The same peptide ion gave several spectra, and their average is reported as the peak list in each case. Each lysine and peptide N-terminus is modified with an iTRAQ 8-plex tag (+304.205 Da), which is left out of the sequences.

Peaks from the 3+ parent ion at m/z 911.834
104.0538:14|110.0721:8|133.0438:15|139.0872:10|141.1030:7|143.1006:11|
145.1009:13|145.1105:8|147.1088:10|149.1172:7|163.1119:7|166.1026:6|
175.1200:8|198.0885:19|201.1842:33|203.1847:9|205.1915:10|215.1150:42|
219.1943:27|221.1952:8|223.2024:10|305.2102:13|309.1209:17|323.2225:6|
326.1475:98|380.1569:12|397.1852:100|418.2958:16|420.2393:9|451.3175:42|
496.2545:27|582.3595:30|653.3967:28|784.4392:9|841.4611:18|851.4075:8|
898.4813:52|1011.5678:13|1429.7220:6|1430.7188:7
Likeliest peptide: LPEMPKPQQLDTEMAQLR - tentative
Explained peaks:
- 104.0538: immonium M
- 175.1200: y1
- 305.2102: whole tag
- 418.2958: b1
- 1429.7220: y12
- 1430.7188: y12 isotope

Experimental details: Source species: Escherichia coli. Ions fragmented via HCD.